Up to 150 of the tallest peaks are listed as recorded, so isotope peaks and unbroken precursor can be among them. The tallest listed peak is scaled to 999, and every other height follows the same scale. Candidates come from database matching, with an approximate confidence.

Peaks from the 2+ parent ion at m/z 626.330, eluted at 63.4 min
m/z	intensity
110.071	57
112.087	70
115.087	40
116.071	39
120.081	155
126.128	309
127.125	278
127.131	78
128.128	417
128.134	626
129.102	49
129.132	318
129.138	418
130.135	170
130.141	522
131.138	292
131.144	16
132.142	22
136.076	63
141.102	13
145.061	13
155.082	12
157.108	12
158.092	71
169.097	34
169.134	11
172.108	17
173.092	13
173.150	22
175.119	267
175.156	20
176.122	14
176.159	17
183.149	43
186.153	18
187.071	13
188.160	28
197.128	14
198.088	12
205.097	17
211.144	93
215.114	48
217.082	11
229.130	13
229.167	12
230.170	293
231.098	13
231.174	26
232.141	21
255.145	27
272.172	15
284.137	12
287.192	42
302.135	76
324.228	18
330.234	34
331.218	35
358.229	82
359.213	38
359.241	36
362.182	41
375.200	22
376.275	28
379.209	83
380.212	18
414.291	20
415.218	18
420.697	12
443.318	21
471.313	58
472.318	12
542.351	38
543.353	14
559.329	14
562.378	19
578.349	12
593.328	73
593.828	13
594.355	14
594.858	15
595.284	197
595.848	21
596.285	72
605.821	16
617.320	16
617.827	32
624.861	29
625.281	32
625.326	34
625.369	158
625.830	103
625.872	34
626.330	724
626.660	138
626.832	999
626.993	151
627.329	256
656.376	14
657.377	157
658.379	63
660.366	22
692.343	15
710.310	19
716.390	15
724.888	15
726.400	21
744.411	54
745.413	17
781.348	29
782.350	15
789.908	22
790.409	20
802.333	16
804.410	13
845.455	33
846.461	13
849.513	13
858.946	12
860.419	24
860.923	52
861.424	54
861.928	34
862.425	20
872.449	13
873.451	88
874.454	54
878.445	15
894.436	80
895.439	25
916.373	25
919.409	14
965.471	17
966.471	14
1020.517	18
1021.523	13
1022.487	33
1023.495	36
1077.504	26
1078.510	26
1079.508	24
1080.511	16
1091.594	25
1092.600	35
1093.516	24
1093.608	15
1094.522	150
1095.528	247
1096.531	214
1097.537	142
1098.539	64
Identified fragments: y1 +R at 175.119, y2 +G at 232.141, y3 +F at 379.209, y5 +SE at 595.284, y6 +D at 710.310, y7 +A at 781.348, y8 +I at 894.436, y9 +A at 965.471, b1 +[TMT6plex]-G at 287.192, b2 +A at 358.229, b3 +I at 471.313, b4 +A at 542.351, b5 +D at 657.377, b6 +S at 744.411, b7 +E at 873.451, b8 +F at 1020.517, y1-H2O at 157.108, y1-NH3 at 158.092, y2-NH3 at 215.114, y3-NH3 at 362.182, b6-H2O at 726.400, a2 at 330.234, a3 at 443.318, a7 at 845.455, precursor-H2O^2 at 617.320, precursor^2 at 626.330, internal AD at 187.071, internal FG at 205.097, internal SE at 217.082, imm. R-NH3 at 112.087, imm. F at 120.081, whole tag at 230.170, reporter ion at 126.128, reporter ion at 127.125, reporter ion at 127.131, reporter ion at 128.128, reporter ion at 128.134, reporter ion at 129.132, reporter ion at 129.138, reporter ion at 130.135, reporter ion at 130.141, reporter ion at 131.138, reporter ion at 131.144, reporter ion 13C at 132.142, y1 13C at 176.122, whole tag 13C at 231.174, y3 13C at 380.212, b3 13C at 472.318, b4 13C at 543.353, y5 13C at 596.285, precursor^2 13C at 626.832, precursor^2 13C2 at 627.329, b5 13C at 658.379, b6 13C at 745.413, y7 13C at 782.350, a7 13C at 846.461, b7 13C at 874.454, y8 13C at 895.439, y9 13C at 966.471, b8 13C at 1021.523
Putative peptide: [TMT6plex]-GAIADSEFGR
Probability correct: 99%
Calculated mass: 1250.6458 Da | Explained intensity: 70% | From protein: Probable anion transporting ATPase (Synpcc7942_2085, Q31LF4) | Residues: 157-166 | Order not fixed by the main ion series: none

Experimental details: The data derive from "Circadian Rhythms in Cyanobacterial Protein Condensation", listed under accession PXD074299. Sample species: Synechococcus elongatus PCC 7942 = FACHB-805. Pellet and supernatant proteins chloroform-methanol extracted, trypsin digested, TMT labelled and fractionated; nano C18 Reprosil column, 180 min ACN gradient, Orbitrap Fusion Lumos DDA top20 HCD. Recorded for this sample: strain: PCC 7942; time: dawn; extract: insoluble pellet fraction. The protein sample was treated with trypsin for digestion. Mass spectrometer Orbitrap Fusion Lumos, fragmentation HCD.